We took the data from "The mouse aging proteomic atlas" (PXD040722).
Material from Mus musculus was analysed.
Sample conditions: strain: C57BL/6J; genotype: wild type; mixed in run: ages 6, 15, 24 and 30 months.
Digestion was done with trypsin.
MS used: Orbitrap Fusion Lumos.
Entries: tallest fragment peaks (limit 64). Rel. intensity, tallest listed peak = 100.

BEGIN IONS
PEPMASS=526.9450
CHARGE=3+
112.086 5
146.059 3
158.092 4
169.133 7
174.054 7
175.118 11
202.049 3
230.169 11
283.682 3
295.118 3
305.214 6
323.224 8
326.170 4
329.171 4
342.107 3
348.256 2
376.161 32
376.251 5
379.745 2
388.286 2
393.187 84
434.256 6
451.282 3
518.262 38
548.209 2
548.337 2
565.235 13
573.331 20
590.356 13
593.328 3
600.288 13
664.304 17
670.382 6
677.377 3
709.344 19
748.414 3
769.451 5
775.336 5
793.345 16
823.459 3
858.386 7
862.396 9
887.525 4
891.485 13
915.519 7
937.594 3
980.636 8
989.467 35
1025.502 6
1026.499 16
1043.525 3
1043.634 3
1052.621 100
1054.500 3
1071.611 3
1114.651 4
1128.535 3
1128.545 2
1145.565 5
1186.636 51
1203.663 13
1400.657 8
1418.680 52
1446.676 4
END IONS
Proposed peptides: {"(+304.21)-ERPVEVGDW(+31.99)R": "90%"}
Modifications: a TMTpro tag on the N-terminus and dioxidation on W9; Theoretical neutral mass: 1577.8123 Da; Precursor neutral mass: 1577.813 Da
Ions assigned: 175.118 (y1), 393.187 (y2), 565.235 (y4), 664.304 (y5), 793.345 (y6), 989.467 (y8), 1145.565 (y9), 434.256 (b1), 590.356 (b2), 915.519 (b5), 1071.611 (b7), 1186.636 (b8), 158.092 (y1-NH3), 376.161 (y2-NH3), 548.209 (y4-NH3), 775.336 (y6-H2O), 1128.545 (y9-NH3), 573.331 (b2-NH3), 670.382 (b3-NH3), 769.451 (b4-NH3), 887.525 (a5), 326.170 (int. PVE), 112.086 (Imm-R-NH3), 305.214 (cleaved tag)